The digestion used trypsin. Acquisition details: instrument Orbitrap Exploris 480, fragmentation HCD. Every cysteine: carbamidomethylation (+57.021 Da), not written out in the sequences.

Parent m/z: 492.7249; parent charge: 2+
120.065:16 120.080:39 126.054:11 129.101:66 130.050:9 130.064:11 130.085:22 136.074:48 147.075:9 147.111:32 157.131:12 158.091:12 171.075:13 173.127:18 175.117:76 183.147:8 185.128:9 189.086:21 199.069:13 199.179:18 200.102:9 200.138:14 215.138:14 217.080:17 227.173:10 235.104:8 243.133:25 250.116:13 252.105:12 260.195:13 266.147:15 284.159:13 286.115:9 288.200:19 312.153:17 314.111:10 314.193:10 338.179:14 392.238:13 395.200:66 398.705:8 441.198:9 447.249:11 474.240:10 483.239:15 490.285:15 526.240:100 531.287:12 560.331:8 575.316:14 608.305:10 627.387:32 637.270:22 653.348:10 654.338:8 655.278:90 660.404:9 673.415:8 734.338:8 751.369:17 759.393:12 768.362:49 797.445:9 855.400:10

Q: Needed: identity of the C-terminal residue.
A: R, that is, arginine.

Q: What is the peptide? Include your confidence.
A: ESLEMGYR
Conf.: near certain

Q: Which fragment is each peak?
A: 175.117 y1 | 338.179 y2 | 395.200 y3 | 526.240 y4 | 655.278 y5 | 768.362 y6 | 855.400 y7 | 217.080 b2 | 158.091 y1-NH3 | 637.270 y5-H2O | 199.069 b2-H2O | 312.153 b3-H2O | 441.198 b4-H2O | 189.086 a2 | 215.138 int LE-CO | 243.133 int LE | 136.074 imm Y